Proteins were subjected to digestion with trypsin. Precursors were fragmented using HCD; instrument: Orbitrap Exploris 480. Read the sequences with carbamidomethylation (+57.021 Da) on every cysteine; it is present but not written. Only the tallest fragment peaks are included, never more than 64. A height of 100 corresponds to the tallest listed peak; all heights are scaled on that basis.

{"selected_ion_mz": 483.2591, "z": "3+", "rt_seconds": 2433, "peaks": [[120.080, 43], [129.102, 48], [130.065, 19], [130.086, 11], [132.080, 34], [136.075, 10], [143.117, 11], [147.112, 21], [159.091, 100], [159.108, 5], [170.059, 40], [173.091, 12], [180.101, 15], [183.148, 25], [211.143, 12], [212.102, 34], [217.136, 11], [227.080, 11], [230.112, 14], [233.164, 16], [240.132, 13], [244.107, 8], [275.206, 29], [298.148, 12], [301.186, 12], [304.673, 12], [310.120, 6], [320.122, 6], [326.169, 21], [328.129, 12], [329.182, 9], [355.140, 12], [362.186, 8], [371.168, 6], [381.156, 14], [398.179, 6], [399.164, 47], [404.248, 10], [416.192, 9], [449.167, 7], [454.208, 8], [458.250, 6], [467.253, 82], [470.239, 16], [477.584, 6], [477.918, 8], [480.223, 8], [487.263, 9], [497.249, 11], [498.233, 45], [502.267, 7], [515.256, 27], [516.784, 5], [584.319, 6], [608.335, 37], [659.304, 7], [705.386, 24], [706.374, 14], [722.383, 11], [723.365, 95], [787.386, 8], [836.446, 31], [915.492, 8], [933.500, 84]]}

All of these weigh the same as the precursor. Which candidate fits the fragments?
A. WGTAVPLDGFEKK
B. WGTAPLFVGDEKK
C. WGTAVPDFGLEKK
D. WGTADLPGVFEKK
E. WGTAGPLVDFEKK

WGTAVPLDGFEKK, option A. Matching b and y ions: 14 for A, 6 for B, 10 for C, 6 for D and 6 for E.

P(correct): 99%
Peak assignments: imm. F (120.080), y1-H2O (129.102), y1-NH3 (130.086), y1 (147.112), imm. W (159.091), internal TA (173.091), internal PL-CO (183.148), internal PL (211.143), internal GTA-H2O (212.102), internal GTA (230.112), b2 (244.107), y2 (275.206), y5(2+) (304.673), internal DGF (320.122), internal PLD (326.169), internal GTAV (329.182), y6(2+) (362.186), b4-H2O (398.179), y3 (404.248), b4 (416.192), internal DGFE (449.167), y8-H2O(2+) (458.250), y8(2+) (467.253), p-NH3(3+) (477.584), p-NH3(3+) isotope (477.918), a5 (487.263), b5-H2O (497.249), b5 (515.256), y9(2+) (516.784), y5 (608.335), internal PLDGFE (659.304), y6 (723.365), y7 (836.446), y8-H2O (915.492), y8 (933.500)